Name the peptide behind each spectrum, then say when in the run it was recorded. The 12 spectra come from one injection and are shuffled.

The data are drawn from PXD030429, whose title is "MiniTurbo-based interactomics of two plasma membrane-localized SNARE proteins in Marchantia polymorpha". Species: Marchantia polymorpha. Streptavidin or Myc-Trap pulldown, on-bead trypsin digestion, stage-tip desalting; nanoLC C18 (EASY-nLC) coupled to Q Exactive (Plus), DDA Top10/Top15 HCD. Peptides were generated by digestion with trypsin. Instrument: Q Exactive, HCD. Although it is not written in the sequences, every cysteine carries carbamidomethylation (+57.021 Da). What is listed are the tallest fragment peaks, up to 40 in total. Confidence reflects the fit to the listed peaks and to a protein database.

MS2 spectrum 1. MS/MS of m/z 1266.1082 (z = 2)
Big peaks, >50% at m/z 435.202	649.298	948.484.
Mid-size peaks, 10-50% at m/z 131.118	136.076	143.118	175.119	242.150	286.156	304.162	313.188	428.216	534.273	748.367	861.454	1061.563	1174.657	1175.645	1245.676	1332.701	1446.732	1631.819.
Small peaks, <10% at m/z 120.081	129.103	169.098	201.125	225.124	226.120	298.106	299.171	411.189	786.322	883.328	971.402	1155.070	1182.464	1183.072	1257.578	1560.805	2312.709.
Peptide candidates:
#1 LQADENDNANNSALLSLVDVMER: 99%
Peak annotations:
- 175.119: y1
- 201.125: int. LS
- 225.124: b2-NH3
- 242.150: b2
- 286.156: y2-H2O
- 304.162: y2
- 313.188: b3
- 411.189: b4-NH3
- 428.216: b4
- 435.202: y3
- 534.273: y4
- 649.298: y5
- 748.367: y6
- 786.322: b7
- 861.454: y7
- 883.328: b8-NH3
- 948.484: y8
- 971.402: b9
- 1061.563: y9
- 1174.657: y10
- 1182.464: b11-NH3
- 1245.676: y11
- 1257.578: prec-NH3(2+)
- 1332.701: y12
- 1560.805: y14
- 1631.819: y15
Recorded at 94.7 min

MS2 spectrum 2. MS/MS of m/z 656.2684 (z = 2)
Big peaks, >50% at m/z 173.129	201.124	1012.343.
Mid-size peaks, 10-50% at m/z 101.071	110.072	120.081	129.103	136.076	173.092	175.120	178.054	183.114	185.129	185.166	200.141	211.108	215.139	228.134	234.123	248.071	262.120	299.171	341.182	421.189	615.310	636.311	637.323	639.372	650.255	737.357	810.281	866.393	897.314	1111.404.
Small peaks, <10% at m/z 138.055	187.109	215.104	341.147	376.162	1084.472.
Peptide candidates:
#1 SLVDSCGGDMDR: 99%
Peak annotations:
- 173.129: a2
- 175.120: y1
- 183.114: b2-H2O
- 187.109: int. VD-CO
- 201.124: b2
- 215.104: int. VD
- 248.071: int. SC
- 421.189: y3
- 650.255: y6
- 810.281: y7
- 897.314: y8
- 1012.343: y9
- 1111.404: y10
Recorded at 36.9 min

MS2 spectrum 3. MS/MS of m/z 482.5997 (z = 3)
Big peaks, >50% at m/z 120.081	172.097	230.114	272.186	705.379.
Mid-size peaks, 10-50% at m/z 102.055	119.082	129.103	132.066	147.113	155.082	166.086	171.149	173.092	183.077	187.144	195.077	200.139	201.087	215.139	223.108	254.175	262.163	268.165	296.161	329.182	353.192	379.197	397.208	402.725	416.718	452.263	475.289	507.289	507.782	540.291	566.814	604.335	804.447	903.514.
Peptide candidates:
#1 EAITQVVTEAKEK: 99%
Peak annotations:
- 102.055: a1
- 129.103: y1-H2O
- 147.113: y1
- 173.092: a2
- 183.077: b2-H2O
- 201.087: b2
- 296.161: b3-H2O
- 329.182: int. TQV
- 353.192: y6(2+)
- 397.208: b4-H2O
- 402.725: y7(2+)
- 452.263: y8(2+)
- 475.289: y4
- 507.289: y9-H2O(2+)
- 507.782: y9-NH3(2+)
- 566.814: y10(2+)
- 604.335: y5
- 705.379: y6
- 804.447: y7
- 903.514: y8
Recorded at 49.1 min

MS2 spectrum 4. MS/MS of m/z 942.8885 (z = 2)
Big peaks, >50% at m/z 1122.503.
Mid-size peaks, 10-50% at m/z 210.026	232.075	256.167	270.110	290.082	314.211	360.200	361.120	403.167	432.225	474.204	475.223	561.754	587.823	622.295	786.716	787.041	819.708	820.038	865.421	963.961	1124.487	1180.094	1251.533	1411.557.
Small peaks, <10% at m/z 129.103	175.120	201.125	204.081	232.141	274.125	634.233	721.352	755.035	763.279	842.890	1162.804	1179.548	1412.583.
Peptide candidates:
#1 ACELCEPCGSVFDQGR: 99%
Peak annotations:
- 175.120: y1
- 204.081: a2
- 232.075: b2
- 232.141: y2
- 274.125: int. LC
- 290.082: int. CE
- 360.200: y3
- 361.120: b3
- 403.167: int. CEL
- 474.204: b4
- 475.223: y4
- 561.754: y10(2+)
- 622.295: y5
- 634.233: b5
- 721.352: y6
- 763.279: b6
- 865.421: y8
- 1122.503: y10
- 1251.533: y11
- 1411.557: y12
Recorded at 63.7 min

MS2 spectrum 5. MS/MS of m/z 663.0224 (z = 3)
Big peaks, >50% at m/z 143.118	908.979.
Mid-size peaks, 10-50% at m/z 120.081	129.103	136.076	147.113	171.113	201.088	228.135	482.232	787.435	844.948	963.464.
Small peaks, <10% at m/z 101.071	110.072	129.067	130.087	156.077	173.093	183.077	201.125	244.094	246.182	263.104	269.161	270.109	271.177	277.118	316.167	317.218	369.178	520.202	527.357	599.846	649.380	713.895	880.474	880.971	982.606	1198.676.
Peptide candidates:
#1 AVGADFEVTDGERLPLAVK: 99%
Peak annotations:
- 101.071: int. GA-CO
- 120.081: imm F
- 129.067: int. GA
- 129.103: y1-H2O
- 130.087: y1-NH3
- 143.118: a2
- 147.113: y1
- 171.113: b2
- 201.125: int. VT
- 228.135: b3
- 244.094: int. GAD
- 246.182: y2
- 263.104: int. DF
- 277.118: int. FE
- 317.218: y3
- 527.357: y5
- 599.846: y11(2+)
- 649.380: y12(2+)
- 713.895: y13(2+)
- 787.435: y14(2+)
- 844.948: y15(2+)
- 880.474: y16(2+)
- 880.971: y16(2+)+i
- 908.979: y17(2+)
- 982.606: y9
- 1198.676: y11
Recorded at 77.8 min

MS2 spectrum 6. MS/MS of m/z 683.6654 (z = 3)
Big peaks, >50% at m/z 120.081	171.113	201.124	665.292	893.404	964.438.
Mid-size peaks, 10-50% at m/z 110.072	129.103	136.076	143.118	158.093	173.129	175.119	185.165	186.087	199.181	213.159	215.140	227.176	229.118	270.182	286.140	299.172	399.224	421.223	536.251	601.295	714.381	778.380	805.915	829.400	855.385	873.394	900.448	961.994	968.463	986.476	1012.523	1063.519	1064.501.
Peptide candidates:
#1 VAVEGQSDSIVADIEDM[+15.9949]VR: 99%
Peak annotations:
- 143.118: a2
- 158.093: y1-NH3
- 171.113: b2
- 173.129: int. SI-CO
- 175.119: y1
- 185.165: int. IV-CO
- 186.087: int. GQ
- 201.124: int. SI
- 213.159: int. IV
- 229.118: int. VE
- 270.182: b3
- 286.140: int. VEG
- 399.224: b4
- 421.223: y3
- 536.251: y4
- 601.295: y5-CH4SO
- 665.292: y5
- 714.381: y6-CH4SO
- 778.380: y6
- 855.385: b9-H2O
- 873.394: b9
- 893.404: y7
- 900.448: y8-CH4SO
- 964.438: y8
- 968.463: b10-H2O
- 986.476: b10
- 1063.519: y9
Recorded at 84.8 min

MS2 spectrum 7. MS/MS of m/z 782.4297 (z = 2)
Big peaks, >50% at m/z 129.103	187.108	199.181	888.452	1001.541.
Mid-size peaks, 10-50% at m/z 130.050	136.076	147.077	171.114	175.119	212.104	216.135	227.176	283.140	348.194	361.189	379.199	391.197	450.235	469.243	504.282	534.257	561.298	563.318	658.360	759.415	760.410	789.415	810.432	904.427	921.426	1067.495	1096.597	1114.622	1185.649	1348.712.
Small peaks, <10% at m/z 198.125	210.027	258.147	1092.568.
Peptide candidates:
#1 SKYAIIETGGQQLR: 99%
Peak annotations:
- 136.076: imm Y
- 175.119: y1
- 198.125: b2-H2O
- 199.181: int. II-CO
- 216.135: b2
- 227.176: int. II
- 348.194: int. YAI
- 361.189: b3-H2O
- 379.199: b3
- 450.235: b4
- 563.318: b5
- 658.360: y6
- 759.415: y7
- 888.452: y8
- 1001.541: y9
- 1096.597: y10-H2O
- 1114.622: y10
- 1185.649: y11
- 1348.712: y12
Recorded at 51.5 min

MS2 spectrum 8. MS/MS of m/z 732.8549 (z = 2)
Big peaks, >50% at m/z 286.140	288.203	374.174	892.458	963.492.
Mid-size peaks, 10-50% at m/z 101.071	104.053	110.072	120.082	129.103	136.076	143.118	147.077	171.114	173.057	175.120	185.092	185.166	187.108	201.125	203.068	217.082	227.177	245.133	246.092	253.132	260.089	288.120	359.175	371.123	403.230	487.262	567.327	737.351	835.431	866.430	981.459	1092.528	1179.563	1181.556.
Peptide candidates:
#1 LGDSEAGTSMLDIR: 99%
Peak annotations:
- 104.053: imm M
- 143.118: a2
- 171.114: b2
- 173.057: int. GD
- 175.120: y1
- 203.068: int. DS
- 217.082: int. SE
- 245.133: int. ML
- 260.089: int. GDS
- 286.140: b3
- 288.120: int. SEA
- 288.203: y2
- 403.230: y3
- 835.431: y7
- 892.458: y8
- 963.492: y9
- 1092.528: y10
- 1179.563: y11
Recorded at 67.8 min

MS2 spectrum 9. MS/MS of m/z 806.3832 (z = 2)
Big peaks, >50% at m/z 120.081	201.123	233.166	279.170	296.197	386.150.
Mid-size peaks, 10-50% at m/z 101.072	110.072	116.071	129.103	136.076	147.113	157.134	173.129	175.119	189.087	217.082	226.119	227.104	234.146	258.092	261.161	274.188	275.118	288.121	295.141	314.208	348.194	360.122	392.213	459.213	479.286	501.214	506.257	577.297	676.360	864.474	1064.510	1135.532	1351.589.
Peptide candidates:
#1 FLSEACDLVANASSK: 90%
Peak annotations:
- 120.081: imm F
- 129.103: y1-H2O
- 147.113: y1
- 233.166: a2
- 234.146: y2
- 261.161: b2
- 288.121: int. SEA
- 348.194: b3
- 392.213: y4
- 506.257: y5
- 577.297: y6
- 676.360: y7
- 1064.510: y10
- 1135.532: y11
Recorded at 72.5 min

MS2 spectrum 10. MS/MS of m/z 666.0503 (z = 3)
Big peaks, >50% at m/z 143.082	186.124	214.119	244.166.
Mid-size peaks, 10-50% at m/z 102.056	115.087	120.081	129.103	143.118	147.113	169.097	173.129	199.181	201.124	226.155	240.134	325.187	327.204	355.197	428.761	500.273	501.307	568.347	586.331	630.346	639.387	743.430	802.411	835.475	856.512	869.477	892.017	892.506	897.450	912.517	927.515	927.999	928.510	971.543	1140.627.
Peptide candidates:
#1 NVLKQLESIDIIEKEPK: 99%
Peak annotations:
- 102.056: imm E
- 129.103: y1-H2O
- 147.113: y1
- 173.129: int. SI-CO
- 186.124: a2
- 201.124: int. SI
- 214.119: b2
- 226.155: y2-H2O
- 244.166: y2
- 327.204: b3
- 355.197: y3-H2O
- 428.761: y7(2+)
- 500.273: int. IEKE
- 501.307: y4
- 586.331: y10(2+)
- 630.346: y5
- 743.430: y6
- 835.475: y14(2+)
- 856.512: y7
- 892.017: y15(2+)
- 912.517: b8
- 971.543: y8
- 1140.627: b10
Recorded at 80.2 min

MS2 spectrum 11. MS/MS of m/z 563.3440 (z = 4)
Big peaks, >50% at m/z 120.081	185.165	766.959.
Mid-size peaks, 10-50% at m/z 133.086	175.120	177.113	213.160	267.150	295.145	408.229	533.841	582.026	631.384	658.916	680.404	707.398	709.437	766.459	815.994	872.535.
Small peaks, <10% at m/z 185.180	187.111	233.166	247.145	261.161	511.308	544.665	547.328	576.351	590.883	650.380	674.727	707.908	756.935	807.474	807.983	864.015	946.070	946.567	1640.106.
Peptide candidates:
#1 IVFFLVNTHITPRPILLTR: 99%
Peak annotations:
- 120.081: imm F
- 175.120: y1
- 185.165: a2
- 213.160: b2
- 233.166: int. FL-CO
- 247.145: int. VF
- 261.161: int. FL
- 267.150: int. FF-CO
- 295.145: int. FF
- 408.229: int. FFL
- 511.308: y13(3+)
- 533.841: y9(2+)
- 582.026: y15(3+)
- 658.916: y11(2+)
- 709.437: y12(2+)
- 766.459: y13(2+)
- 766.959: y13(2+)+i
- 807.474: y14-NH3(2+)
- 807.983: y14-NH3(2+)+i
- 815.994: y14(2+)
- 864.015: y15-NH3(2+)
- 872.535: y15(2+)
- 946.070: y16(2+)
- 946.567: y16(2+)+i
Recorded at 89.8 min

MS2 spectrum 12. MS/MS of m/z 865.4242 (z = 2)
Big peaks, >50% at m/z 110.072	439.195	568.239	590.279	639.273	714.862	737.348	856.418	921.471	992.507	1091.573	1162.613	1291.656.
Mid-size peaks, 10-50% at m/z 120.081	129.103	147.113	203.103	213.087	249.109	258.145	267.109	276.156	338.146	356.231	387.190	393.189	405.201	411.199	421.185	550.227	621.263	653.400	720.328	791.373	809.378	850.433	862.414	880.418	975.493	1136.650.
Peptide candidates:
#1 ETAHEAVAAIFGQEEK: 99%
Peak annotations:
- 110.072: imm H
- 120.081: imm F
- 129.103: y1-H2O
- 147.113: y1
- 203.103: a2
- 213.087: b2-H2O
- 258.145: y2-H2O
- 267.109: int. HE
- 276.156: y2
- 338.146: int. AHE
- 387.190: y3-H2O
- 405.201: y3
- 411.199: a4
- 421.185: b4-H2O
- 439.195: b4
- 550.227: b5-H2O
- 568.239: b5
- 590.279: y5
- 621.263: b6-H2O
- 639.273: b6
- 714.862: y13(2+)
- 720.328: b7-H2O
- 737.348: y6
- 791.373: b8-H2O
- 809.378: b8
- 850.433: y7
- 856.418: prec-H2O(2+)
- 862.414: b9-H2O
- 880.418: b9
- 921.471: y8
- 975.493: b10-H2O
- 992.507: y9
- 1091.573: y10
- 1162.613: y11
- 1291.656: y12
Recorded at 72.0 min